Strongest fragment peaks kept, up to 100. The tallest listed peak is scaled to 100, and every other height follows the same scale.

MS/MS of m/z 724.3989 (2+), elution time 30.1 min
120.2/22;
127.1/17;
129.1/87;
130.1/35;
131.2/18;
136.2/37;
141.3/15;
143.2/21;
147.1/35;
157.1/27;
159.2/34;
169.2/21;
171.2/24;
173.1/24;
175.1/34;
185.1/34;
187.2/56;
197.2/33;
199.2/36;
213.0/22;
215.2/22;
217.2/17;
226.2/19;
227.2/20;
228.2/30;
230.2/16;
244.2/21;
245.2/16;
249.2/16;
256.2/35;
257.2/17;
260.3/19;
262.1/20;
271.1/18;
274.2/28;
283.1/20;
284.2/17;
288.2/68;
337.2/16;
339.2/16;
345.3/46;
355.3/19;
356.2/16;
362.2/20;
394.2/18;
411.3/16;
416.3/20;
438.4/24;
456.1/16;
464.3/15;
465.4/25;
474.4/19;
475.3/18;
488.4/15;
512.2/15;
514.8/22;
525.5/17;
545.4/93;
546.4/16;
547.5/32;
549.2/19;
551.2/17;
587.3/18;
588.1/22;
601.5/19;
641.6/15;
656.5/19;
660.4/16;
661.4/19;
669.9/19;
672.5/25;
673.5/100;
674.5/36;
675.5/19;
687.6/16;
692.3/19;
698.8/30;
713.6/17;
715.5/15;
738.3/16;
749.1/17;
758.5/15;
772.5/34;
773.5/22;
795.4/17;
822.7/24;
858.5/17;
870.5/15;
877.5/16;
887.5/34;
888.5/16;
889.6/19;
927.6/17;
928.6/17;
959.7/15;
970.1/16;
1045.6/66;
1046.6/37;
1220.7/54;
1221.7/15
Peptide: VKGGFTVELNDIR
Confidence: confident
Other candidates: none found
Elemental formula: C64H106N18O20 | Monoisotopic mass: 1446.7831 Da | Error: +0.1 ppm | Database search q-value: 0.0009 | Neutral mass: 1446.783 Da
What each peak is: {"120.2": "imm. F", "157.1": "y(1)-18", "175.1": "y(1)", "228.2": "b(2)", "288.2": "y(2)", "345.3": "b(7)^2", "715.5": "prec-18^2", "858.5": "y(7)", "959.7": "y(8)", "1045.6": "b(10)", "1046.6": "b(10) M+1", "1220.7": "y(11)", "1221.7": "y(11) M+1"}

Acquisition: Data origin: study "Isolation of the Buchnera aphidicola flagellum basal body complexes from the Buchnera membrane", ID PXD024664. The origin of the sample is Buchnera aphidicola str. APS (Acyrthosiphon pisum). Conditions of this sample: strain: APS (symbiont of Acyrthosiphon pisum); material: Buchnera cells isolated from pea aphids; host: Acyrthosiphon pisum line LSR1, 4th instar. The peptides come from proteins digested with trypsin. Data acquired on Orbitrap Fusion. Fragment m/z values are accurate only to about 0.5.